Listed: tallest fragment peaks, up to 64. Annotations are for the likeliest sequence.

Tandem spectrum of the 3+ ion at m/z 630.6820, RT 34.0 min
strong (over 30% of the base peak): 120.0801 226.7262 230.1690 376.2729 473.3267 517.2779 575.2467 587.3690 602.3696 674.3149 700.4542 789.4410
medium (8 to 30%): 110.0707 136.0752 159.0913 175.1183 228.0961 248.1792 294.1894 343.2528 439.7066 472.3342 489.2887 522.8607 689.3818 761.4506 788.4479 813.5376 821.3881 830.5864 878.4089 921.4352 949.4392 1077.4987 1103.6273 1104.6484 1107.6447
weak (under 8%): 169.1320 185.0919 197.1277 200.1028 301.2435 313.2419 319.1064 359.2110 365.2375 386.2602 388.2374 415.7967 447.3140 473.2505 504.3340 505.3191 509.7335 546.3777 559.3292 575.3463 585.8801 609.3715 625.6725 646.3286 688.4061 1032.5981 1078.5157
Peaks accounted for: 230.1690 cleaved tag | 120.0801 F immonium | 587.3690 y(4) | 376.2729 y(1) | 674.3149 b(4) | 575.2467 b(3) | 700.4542 y(5) | 878.4089 b(6) | 1077.4987 b(8) | 949.4392 b(7) | 821.3881 b(5) | 294.1894 y(4)++ | 813.5376 y(6) | 447.3140 y(2) | 646.3286 a(4) | 1078.5157 b(8) iso1
Peptide call: [TMT6plex]-DDDVFGAQIIGT[Dehydrated]AK[TMT6plex], probability 0.85
Chemical formula: C79[13C]8H138N18[15N]2O26
Backbone bonds with an ion: 10 of 13
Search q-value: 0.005
Precursor neutral mass: 1889.024 Da

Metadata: Organism: Arabidopsis thaliana. The sample: material: whole seedlings. Proteins were proteolysed with trypsin. The peptide ions were fragmented by HCD; the mass spectrometer was Q Exactive.